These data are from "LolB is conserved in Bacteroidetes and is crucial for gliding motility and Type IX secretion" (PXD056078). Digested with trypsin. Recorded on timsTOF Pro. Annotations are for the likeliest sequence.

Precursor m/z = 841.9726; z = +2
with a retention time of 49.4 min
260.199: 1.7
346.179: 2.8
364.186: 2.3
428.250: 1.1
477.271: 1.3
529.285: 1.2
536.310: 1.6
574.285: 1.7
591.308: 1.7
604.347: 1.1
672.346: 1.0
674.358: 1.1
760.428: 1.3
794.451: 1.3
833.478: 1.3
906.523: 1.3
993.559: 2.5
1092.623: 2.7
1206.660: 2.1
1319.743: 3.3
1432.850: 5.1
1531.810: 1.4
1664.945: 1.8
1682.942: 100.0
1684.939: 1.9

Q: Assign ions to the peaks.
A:
y2 260.199
y4 536.310
y7 906.523
y8 993.559
y9 1092.623
y10 1206.660
y11 1319.743
y12 1432.850
y13^2 760.428
b3 364.186
b4 477.271
b5 591.308
b3-H2O 346.179
b5-NH3 574.285
SLLN internal 428.250

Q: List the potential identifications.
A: YSLLNVSLKEFELK, probability 99%

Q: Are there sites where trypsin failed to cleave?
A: 1, after K9.

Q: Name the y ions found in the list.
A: y2, y4, y7, y8, y9, y10, y11, y12 and y13.

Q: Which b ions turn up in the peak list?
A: b3, b4 and b5.

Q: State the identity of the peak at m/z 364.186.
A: What appears at m/z 364.186 is b3, namely the first 3 residues (YSL), charge 1+.